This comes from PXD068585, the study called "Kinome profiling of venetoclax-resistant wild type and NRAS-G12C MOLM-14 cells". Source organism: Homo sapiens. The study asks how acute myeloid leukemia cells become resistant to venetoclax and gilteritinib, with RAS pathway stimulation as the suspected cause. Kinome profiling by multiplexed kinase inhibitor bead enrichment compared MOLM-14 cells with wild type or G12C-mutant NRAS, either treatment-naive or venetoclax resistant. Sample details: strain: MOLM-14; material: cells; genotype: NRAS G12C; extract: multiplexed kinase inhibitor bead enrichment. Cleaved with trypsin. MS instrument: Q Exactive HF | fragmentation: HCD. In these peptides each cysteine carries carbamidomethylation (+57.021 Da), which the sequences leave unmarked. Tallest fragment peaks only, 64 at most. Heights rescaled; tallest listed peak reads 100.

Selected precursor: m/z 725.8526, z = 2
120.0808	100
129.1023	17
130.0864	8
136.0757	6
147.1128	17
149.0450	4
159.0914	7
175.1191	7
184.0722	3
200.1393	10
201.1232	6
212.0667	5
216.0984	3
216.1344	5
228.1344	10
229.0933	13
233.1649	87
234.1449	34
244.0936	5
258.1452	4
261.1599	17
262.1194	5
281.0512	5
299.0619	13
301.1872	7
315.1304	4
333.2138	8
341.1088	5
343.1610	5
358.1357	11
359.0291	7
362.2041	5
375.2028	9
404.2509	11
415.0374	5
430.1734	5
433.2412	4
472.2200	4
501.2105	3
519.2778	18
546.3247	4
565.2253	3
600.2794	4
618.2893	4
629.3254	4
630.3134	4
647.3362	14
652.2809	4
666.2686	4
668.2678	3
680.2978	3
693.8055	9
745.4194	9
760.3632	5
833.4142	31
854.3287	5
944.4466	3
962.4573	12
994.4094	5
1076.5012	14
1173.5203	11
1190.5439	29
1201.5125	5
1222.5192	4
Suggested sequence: FINNEWQDAVSK
Conf.: secure
Alternatives: nothing close
Elemental formula: C65H95N17O21; Calculated monoisotopic mass: 1449.6888 Da; Explained intensity: 78%; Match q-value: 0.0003; Source protein: Aldehyde dehydrogenase X, mitochondrial (ALDH1B1, P30837); Position in protein: 40-51; Species: Homo sapiens; Cleavage: one end was not made by the enzyme; Order taken from the database: F1-I2
Peaks accounted for:
| m/z | ion |
|---|---|
| 147.11 | y1 |
| 234.14 | y2 |
| 333.21 | y3 |
| 404.25 | y4 |
| 519.28 | y5 |
| 647.34 | y6 |
| 833.41 | y7 |
| 962.46 | y8 |
| 1076.50 | y9 |
| 1190.54 | y10 |
| 261.16 | b2 |
| 375.20 | b3 |
| 618.29 | b5 |
| 129.10 | y1-H2O |
| 130.09 | y1-NH3 |
| 216.13 | y2-H2O |
| 629.33 | y6-H2O |
| 630.31 | y6-NH3 |
| 944.45 | y8-H2O |
| 1173.52 | y10-NH3 |
| 472.22 | b4-NH3 |
| 600.28 | b5-H2O |
| 233.16 | a2 |
| 200.14 | int. IN-CO |
| 216.10 | int. NE-CO |
| 228.13 | int. IN |
| 229.09 | int. NN |
| 244.09 | int. NE |
| 258.15 | int. AVS |
| 315.13 | int. QDA |
| 358.14 | int. NNE |
| 430.17 | int. NEW |
| 501.21 | int. WQDA |
| 120.08 | imm F |
| 159.09 | imm W |